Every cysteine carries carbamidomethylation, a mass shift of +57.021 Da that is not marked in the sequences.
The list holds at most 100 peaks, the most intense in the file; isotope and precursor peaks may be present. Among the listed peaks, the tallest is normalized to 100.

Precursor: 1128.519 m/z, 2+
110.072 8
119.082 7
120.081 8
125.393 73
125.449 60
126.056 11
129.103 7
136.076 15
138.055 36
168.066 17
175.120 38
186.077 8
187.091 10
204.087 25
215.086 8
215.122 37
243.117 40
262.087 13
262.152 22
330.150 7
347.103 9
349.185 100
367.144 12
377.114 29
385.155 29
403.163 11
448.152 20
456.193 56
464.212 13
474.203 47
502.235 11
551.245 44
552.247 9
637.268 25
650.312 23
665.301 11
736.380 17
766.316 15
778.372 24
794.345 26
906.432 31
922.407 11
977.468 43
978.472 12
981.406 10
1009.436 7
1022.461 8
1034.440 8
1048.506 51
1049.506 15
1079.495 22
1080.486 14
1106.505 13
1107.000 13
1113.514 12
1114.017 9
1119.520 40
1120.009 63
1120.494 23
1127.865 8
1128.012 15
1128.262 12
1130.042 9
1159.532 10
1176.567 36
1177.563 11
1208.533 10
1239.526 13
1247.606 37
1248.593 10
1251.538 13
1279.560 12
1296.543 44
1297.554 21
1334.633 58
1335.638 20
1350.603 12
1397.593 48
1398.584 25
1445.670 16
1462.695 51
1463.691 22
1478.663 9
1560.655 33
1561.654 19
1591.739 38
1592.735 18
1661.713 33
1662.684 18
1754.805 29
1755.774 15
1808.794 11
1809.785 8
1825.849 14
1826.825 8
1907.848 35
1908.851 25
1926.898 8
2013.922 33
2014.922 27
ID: M[Oxidation]LS[Dehydrated]TAYEQSAQAAQQVSDSSR [outside chance, 20%] / M[Oxidation]LST[Dehydrated]AYEQSAQAAQQVSDSSR [outside chance, 10%]
Precursor neutral mass: 2255.023 Da
Ion assignments for the first candidate: Y immonium 136.076, y1 175.120, b2-H2O 243.117, y2 262.152, b3 330.150, y3 349.185, y4 464.212, b5 502.235, y5 551.245, y5 iso1 552.247, y6 650.312, b6 665.301, y7 778.372, b7 794.345, y8 906.432, b8 922.407, y9 977.468, y9 iso1 978.472, b9 1009.436, y10 1048.506, y10 iso1 1049.506, precursor-H2O²⁺ 1119.520, precursor-NH3²⁺ 1120.009, y11-NH3 1159.532, y11 1176.567, y11 iso1 1177.563, b11 1208.533, y12 1247.606, b12 1279.560, y13 1334.633, y13 iso1 1335.638, b13 1350.603, y14-NH3 1445.670, y14 1462.695, y14 iso1 1463.691, b14 1478.663, y15 1591.739, y15 iso1 1592.735, y16 1754.805, y17 1825.849, b18 1907.848, b18 iso1 1908.851, y18 1926.898

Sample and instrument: The material is from Homo sapiens. Conditions of this sample: material: integrin adhesion complexes from keratinocytes; time: 72 h culture; extract: DTBP-crosslinked integrin adhesion complex isolation, in-gel trypsin digestion. The digest was prepared with trypsin. Data acquired on Q Exactive HF.